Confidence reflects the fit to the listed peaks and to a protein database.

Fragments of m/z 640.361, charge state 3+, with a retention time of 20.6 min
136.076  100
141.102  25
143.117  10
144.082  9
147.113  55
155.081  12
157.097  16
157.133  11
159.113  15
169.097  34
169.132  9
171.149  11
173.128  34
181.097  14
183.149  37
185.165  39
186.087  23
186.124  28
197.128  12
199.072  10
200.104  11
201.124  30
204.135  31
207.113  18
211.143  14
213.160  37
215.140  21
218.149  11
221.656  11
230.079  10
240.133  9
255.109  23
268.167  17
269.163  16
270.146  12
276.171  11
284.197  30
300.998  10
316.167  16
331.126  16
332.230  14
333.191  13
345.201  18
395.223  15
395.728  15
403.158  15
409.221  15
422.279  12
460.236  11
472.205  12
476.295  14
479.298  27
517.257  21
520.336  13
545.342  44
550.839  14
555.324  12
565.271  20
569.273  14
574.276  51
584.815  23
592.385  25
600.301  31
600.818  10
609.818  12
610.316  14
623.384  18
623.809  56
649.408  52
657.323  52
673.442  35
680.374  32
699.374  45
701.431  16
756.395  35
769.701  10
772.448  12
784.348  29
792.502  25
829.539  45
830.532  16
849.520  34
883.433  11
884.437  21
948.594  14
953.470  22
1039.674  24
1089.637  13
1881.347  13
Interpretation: KDGEVAVGQSVTVGIFK[+57.0215]K (65%) or KDGEVAVGQSVTVGIFKK[+57.0215] (10%)
The peaks do not settle the modification site.
Peak identities (best match):
147.113	y1
332.230	y2
479.298	y3
592.385	y4
649.408	y5
849.520	y7
948.594	y8
600.301	b6
699.374	b7
756.395	b8
884.437	b9
953.470	b10-H2O

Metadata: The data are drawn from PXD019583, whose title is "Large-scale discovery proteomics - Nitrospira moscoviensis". Material from Nitrospira moscoviensis was analysed. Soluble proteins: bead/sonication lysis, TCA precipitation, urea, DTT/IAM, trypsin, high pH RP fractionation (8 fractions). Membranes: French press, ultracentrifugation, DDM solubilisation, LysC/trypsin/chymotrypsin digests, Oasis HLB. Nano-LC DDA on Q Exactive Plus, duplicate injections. Conditions of this sample: strain: M-1; genome: NZ_CP011801.1; material: cells; medium: NOB mineral salts medium with nitrite; setting: membrane bioreactor, steady state; extract: membrane protein fraction (DDM solubilised). The protease used was trypsin.